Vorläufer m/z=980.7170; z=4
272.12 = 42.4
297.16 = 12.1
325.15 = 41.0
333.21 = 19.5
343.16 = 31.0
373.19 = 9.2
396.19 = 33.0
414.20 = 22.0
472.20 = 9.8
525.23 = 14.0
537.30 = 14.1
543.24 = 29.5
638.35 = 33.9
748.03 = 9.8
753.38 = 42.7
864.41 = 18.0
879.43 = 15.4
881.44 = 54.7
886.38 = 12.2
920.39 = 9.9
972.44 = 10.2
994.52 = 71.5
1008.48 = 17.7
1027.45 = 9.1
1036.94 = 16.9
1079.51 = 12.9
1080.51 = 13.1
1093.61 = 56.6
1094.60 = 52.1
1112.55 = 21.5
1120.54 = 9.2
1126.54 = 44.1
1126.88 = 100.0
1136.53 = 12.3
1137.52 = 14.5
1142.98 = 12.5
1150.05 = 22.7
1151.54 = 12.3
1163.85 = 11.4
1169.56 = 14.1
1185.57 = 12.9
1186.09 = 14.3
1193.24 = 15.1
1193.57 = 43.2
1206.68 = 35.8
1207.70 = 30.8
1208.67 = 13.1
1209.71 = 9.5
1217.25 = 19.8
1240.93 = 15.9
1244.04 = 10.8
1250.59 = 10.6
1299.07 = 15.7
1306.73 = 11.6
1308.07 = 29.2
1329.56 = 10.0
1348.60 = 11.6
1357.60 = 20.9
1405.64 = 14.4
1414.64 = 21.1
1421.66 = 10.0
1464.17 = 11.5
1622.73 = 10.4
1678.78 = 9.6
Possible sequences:
1. EAAAAEPPRENGLDEAGPGDETTGQEVIVIQDTGFSVK and a sodium ion in place of a proton (+21.982 Da), position not fixed by the fragments, 90%
Protein's organism: Homo sapiens
Neutral mass: 3918.839 Da
What each peak is:
272.12 = 42.4 = b3
297.16 = 12.1 = unknown
325.15 = 41.0 = b4-H2O
333.21 = 19.5 = y3
343.16 = 31.0 = b4
373.19 = 9.2 = unknown
396.19 = 33.0 = b5-H2O
414.20 = 22.0 = b5
472.20 = 9.8 = unknown
525.23 = 14.0 = b6-H2O
537.30 = 14.1 = y5
543.24 = 29.5 = b6
638.35 = 33.9 = y6
748.03 = 9.8 = unknown
753.38 = 42.7 = y7
864.41 = 18.0 = y8-NH3
879.43 = 15.4 = unknown
881.44 = 54.7 = y8
886.38 = 12.2 = unknown
920.39 = 9.9 = unknown
972.44 = 10.2 = unknown
994.52 = 71.5 = y9
1008.48 = 17.7 = unknown
1027.45 = 9.1 = unknown
1036.94 = 16.9 = unknown
1079.51 = 12.9 = unknown
1080.51 = 13.1 = unknown
1093.61 = 56.6 = y10
1094.60 = 52.1 = unknown
1112.55 = 21.5 = y21-H2O^2
1120.54 = 9.2 = unknown
1126.54 = 44.1 = y32^3
1126.88 = 100.0 = y32^3 iso1
1136.53 = 12.3 = b11
1137.52 = 14.5 = unknown
1142.98 = 12.5 = unknown
1150.05 = 22.7 = y22^2
1151.54 = 12.3 = unknown
1163.85 = 11.4 = unknown
1169.56 = 14.1 = y33^3
1185.57 = 12.9 = y23^2
1186.09 = 14.3 = unknown
1193.24 = 15.1 = y34^3
1193.57 = 43.2 = b12
1206.68 = 35.8 = y11
1207.70 = 30.8 = unknown
1208.67 = 13.1 = unknown
1209.71 = 9.5 = unknown
1217.25 = 19.8 = unknown
1240.93 = 15.9 = unknown
1244.04 = 10.8 = unknown
1250.59 = 10.6 = unknown
1299.07 = 15.7 = b26-H2O^2
1306.73 = 11.6 = unknown
1308.07 = 29.2 = b26^2
1329.56 = 10.0 = unknown
1348.60 = 11.6 = b27-H2O^2
1357.60 = 20.9 = b27^2
1405.64 = 14.4 = b28-NH3^2
1414.64 = 21.1 = unknown
1421.66 = 10.0 = b14
1464.17 = 11.5 = unknown
1622.73 = 10.4 = unknown
1678.78 = 9.6 = b17

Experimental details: The study covers Homo sapiens and Mus musculus. Proteins were digested with trypsin. Instrument: Q Exactive.